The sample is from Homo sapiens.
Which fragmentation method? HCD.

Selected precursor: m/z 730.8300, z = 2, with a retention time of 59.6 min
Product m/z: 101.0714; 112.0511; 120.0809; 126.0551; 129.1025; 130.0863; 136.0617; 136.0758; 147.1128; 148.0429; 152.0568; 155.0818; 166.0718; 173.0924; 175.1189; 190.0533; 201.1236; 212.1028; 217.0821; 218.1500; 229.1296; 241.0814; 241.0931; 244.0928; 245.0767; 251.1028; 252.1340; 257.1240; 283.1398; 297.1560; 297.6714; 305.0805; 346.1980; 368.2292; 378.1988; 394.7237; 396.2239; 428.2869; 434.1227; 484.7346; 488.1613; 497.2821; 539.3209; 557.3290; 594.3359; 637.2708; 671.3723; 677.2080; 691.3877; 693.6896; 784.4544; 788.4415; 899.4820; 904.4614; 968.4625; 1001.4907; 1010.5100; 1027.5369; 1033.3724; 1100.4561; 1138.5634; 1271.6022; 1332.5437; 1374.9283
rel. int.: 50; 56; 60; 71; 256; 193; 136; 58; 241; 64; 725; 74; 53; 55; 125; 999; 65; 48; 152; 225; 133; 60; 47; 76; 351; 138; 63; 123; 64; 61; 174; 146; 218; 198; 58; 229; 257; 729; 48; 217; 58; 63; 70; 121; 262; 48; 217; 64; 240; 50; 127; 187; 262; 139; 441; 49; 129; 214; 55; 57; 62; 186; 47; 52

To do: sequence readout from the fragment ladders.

Neutral mass 1459.645 Da (precursor m/z 730.8300, 2+).

y series, reading in from the C-terminus, initial value water plus a proton (19.018):
y1 147.1128: +128.0950 = K
y2 218.1500: +71.0372 = A
y4 428.2869: +210.1369 = a mass that would fit L/I + P
y5 557.3290: +129.0421 = E
y6 671.3723: +114.0433 = N
y7 784.4544: +113.0821 = L/I
y8 899.4820: +115.0276 = D
y9 1027.5369: +128.0549 = Q
y11 1271.6022: +244.0653 = a mass that would fit D + E
Gap from the last y ion to MH+: 189.05 = M(+15.99) with the terminal +42.01

The b series is read from the N-terminus and starts from a proton (1.007):
b1 190.0533: +189.0460 = M(+15.99) with the terminal +42.01
b2 305.0805: +115.0272 = D
b3 434.1227: +129.0422 = E
b5 677.2080: +243.0853 = a mass that would fit D + Q, or E + N, or G + W
b 1033.3724: +356.1644 = an unassigned stretch

Reading, N- to C-terminus: [+42.0106]-M[+15.9949]DEQDLNE[210.1369 Da]AK (unresolved stretches are given as masses). I and L are not distinguished.

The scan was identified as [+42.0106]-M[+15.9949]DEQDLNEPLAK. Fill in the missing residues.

Gap 210.1369 -> PL (210.137)
The peptide's calculated mass is 1459.650 Da.

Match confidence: 99%
Labelled peaks: b1 190.05, y4 428.29, int. DE 245.08, y8 899.48, y1-H2O 129.10, y1 147.11, y2 218.15, y6 671.37, y9 1027.54, y1-NH3 130.09, y11 1271.60, int. DE-CO 217.08, b2 305.08, y9-NH3 1010.51, y7 784.45, y5 557.33, int. QD 244.09, y5-H2O 539.32, y2-NH3 201.12, b5 677.21, y10-H2O 1138.56, b2-CH4SO 241.08, int. DEQD 488.16, b8 1033.37, imm(Q) 101.07, b3 434.12